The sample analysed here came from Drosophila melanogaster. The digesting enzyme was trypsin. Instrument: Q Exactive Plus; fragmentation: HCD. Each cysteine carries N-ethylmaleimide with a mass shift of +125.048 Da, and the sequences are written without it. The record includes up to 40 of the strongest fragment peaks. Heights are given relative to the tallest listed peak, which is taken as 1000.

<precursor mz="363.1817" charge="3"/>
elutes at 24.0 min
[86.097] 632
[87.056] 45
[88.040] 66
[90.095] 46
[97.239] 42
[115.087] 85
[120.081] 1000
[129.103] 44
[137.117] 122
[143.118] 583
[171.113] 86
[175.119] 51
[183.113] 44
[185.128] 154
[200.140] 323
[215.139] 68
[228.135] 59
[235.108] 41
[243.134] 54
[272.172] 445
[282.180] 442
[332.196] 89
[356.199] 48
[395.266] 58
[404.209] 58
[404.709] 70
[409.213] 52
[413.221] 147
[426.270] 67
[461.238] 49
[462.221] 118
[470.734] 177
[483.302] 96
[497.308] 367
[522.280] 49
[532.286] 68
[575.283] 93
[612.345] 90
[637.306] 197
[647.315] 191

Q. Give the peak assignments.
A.
y1 185.128
y2 332.196
y3 461.238
y4 575.283
y5++ 356.199
y6++ 413.221
y7++ 470.734
y6-NH3++ 404.709
y7-NH3++ 462.221
a2 235.108
imm. N 87.056
imm. D 88.040
imm. F 120.081

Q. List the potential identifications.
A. {"FDNK(+8)NEFR(+10)": 0.99}

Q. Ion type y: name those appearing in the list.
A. y1, y2, y3, y4, y5, y6 and y7.

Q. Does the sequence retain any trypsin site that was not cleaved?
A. No.

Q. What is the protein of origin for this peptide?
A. DREAM (Strica, Q7KHK9), residues 323 to 330.